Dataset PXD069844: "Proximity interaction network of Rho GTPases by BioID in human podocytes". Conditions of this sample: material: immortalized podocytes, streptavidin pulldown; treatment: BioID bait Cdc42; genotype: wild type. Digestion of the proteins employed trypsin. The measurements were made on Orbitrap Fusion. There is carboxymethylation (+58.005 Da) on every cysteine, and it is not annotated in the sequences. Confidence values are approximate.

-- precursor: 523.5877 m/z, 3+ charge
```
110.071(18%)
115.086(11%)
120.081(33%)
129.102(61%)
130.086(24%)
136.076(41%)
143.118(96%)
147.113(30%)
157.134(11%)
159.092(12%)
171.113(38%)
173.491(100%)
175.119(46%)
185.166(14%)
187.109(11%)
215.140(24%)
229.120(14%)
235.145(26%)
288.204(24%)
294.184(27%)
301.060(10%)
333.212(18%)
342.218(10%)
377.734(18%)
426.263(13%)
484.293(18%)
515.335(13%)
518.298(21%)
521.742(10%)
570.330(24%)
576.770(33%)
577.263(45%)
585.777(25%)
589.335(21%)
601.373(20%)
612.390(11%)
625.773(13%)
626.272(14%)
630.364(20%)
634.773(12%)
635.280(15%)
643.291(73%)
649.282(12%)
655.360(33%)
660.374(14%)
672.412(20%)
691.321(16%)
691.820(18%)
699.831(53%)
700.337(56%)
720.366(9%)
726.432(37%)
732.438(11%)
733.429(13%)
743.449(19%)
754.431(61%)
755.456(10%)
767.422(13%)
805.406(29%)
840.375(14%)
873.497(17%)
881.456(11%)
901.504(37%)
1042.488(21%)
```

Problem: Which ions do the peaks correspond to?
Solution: {"y1 +R": 175.119, "y2 +L": 288.204, "y4 +NI": 515.335, "y5 +D": 630.364, "y6 +H": 767.422, "y7 +N": 881.456, "y8 +C": 1042.488, "y8++": 521.742, "y9++ +Q": 585.777, "y10++ +D": 643.291, "y11++ +I": 699.831, "b2 +AV": 171.113, "y9-H2O++": 576.770, "y9-NH3++": 577.263, "y10-NH3++": 634.773, "y11-NH3++": 691.321, "a2": 143.118, "imm. H": 110.071, "y10-NH3++ 13C": 635.280, "y11-NH3++ 13C": 691.820, "y11++ 13C": 700.337}

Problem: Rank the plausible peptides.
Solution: AVIDQCNHDNILR - 0.99

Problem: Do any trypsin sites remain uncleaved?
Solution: It has none.

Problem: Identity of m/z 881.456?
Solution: m/z 881.456 is due to y7, that is, the last 7 residues (NHDNILR), charge 1+.

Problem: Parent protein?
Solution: Integrin alpha-2 (ITGA2, P17301), residues 294 to 306.